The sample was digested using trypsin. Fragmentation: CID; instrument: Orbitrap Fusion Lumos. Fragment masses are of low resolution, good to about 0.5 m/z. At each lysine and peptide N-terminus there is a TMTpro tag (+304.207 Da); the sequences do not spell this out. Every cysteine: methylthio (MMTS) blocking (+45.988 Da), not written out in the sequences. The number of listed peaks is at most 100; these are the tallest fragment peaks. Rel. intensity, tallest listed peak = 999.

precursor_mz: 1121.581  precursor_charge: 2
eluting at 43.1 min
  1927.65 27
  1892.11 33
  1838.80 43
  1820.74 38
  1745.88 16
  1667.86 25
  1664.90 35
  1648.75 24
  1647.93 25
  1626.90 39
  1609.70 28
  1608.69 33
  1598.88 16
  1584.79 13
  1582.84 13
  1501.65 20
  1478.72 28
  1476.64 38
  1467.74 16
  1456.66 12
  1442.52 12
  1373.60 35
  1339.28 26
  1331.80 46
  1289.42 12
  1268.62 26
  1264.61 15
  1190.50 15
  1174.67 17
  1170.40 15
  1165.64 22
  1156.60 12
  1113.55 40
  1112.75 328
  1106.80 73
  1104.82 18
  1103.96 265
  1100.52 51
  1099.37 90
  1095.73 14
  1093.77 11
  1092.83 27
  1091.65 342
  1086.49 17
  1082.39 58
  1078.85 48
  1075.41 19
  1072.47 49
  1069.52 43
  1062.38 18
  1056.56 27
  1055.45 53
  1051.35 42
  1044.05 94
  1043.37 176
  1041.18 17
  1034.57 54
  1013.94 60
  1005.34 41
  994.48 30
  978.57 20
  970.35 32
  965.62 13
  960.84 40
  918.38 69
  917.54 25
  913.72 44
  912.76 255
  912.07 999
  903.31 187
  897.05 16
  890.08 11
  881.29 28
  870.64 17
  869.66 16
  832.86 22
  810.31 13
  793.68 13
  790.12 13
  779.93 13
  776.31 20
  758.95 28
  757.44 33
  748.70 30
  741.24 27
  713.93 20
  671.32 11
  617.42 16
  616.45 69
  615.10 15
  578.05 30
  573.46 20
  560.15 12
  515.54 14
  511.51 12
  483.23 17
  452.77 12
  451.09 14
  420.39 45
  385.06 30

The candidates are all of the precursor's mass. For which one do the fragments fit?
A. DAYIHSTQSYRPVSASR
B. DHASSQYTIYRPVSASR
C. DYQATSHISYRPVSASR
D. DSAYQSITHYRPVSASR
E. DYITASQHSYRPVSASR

Which one? D, DSAYQSITHYRPVSASR. Matched b and y fragment ions: 7 for A, 6 for B, 7 for C, 15 for D and 6 for E.

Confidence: firm, 99%
Fragment matches:
* 616.45 = y6
* 617.42 = y6 M+1
* 903.31 = y16-H2O++ or b13-H2O++
* 912.07 = y16++ or b13++
* 917.54 = y8-H2O
* 1069.52 = b7
* 1112.75 = precursor-H2O++
* 1268.62 = y11-H2O
* 1626.90 = b11
* 1647.93 = y14-NH3
* 1648.75 = y14-NH3 M+1
* 1664.90 = y14
* 1892.11 = b14-H2O